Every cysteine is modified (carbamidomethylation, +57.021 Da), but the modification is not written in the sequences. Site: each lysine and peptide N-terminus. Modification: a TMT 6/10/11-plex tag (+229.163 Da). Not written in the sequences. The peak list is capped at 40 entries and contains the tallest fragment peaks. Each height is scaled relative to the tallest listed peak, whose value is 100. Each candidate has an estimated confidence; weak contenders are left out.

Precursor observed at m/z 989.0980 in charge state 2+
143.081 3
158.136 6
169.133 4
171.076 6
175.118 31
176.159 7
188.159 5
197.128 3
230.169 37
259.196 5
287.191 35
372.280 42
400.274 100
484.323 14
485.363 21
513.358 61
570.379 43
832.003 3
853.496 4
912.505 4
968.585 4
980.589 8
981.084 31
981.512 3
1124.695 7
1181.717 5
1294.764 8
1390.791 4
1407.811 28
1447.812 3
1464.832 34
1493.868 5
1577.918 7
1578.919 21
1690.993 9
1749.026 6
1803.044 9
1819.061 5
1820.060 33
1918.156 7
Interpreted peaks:
143.081  internal-GP[Oxidation]-CO
169.133  internal-PV-CO
171.076  internal-GP[Oxidation]
175.118  y1
197.128  internal-PV
230.169  intact tag
259.196  a1
287.191  b1
372.280  a2
400.274  b2
484.323  y4
485.363  a3
513.358  b3
570.379  b4
853.496  b7
980.589  precursor-NH3^2
1124.695  y8
1181.717  y9
1294.764  y10
1390.791  y11-NH3
1407.811  y11
1447.812  y12-NH3
1464.832  y12
1493.868  b11
1577.918  y13
1690.993  y14
Possible identities: {"GLIGP[Oxidation]P[Oxidation]GP[Oxidation]P[Oxidation]GKPVIR": "75%"}
Measured neutral mass: 1976.181 Da

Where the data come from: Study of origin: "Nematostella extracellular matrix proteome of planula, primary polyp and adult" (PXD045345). Sample source (organism): Nematostella vectensis. The study defines the extracellular matrix proteome (matrisome) of the sea anemone Nematostella vectensis and how it changes across life stages. Decellularized mesoglea from planula larvae (3 dpf), primary polyps (10 dpf) and adults was analysed in biological triplicates by TMT9plex quantitative proteomics with high pH fractionation. Experimental condition: material: decellularized mesoglea (extracellular matrix). Proteins were proteolysed with trypsin. The peptides were measured on Q Exactive.